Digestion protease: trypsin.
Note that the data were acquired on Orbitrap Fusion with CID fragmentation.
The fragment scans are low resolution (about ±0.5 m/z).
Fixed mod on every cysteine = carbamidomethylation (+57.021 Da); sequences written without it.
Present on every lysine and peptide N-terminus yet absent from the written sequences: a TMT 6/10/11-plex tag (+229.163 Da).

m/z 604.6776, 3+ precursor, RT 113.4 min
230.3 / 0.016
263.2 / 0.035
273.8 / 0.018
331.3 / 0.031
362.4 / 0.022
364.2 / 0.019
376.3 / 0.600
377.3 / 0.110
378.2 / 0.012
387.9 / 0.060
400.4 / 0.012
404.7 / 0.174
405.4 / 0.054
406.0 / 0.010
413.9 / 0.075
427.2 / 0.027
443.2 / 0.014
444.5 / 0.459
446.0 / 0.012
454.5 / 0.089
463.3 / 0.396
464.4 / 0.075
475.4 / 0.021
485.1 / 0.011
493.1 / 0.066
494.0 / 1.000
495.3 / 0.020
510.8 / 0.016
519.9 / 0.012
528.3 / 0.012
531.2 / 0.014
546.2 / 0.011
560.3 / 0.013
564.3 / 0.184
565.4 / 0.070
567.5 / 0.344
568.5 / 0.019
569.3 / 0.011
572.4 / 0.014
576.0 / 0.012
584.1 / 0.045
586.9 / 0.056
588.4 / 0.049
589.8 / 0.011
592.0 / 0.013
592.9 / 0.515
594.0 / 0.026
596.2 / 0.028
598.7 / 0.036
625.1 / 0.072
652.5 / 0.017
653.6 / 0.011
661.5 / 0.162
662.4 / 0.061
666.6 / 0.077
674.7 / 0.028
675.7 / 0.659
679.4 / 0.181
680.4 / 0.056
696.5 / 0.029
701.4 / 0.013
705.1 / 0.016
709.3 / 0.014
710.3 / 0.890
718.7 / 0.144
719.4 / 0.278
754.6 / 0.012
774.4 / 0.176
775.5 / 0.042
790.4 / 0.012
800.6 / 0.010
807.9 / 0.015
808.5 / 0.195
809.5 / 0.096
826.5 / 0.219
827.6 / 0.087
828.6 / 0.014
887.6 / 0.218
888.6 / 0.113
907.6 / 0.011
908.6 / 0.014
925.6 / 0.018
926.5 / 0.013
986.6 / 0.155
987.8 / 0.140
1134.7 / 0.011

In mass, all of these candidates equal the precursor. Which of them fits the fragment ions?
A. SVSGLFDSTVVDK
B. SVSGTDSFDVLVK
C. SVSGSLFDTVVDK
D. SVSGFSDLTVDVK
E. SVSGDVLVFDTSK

Candidate E: SVSGDVLVFDTSK. The number of matched b and y ions is 3 for A, 6 for B, 4 for C, 4 for D and 14 for E.

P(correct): 0.99
Fragment annotation:
376.3 y1
377.3 y1 M+1
387.9 b6(2+)
413.9 y5(2+)
444.5 b7(2+)
454.5 y6-H2O(2+)
463.3 y2
464.4 y2 M+1
475.4 a3
494.0 b8(2+)
564.3 y3
565.4 y3 M+1
567.5 b9(2+)
598.7 precursor-H2O(3+)
625.1 b10(2+)
661.5 y4-H2O
666.6 b11-H2O(2+)
675.7 b11(2+)
679.4 y4
680.4 y4 M+1
718.7 b12(2+)
774.4 b6
775.5 b6 M+1
808.5 y5-H2O
826.5 y5
827.6 y5 M+1
887.6 b7
888.6 b7 M+1
986.6 b8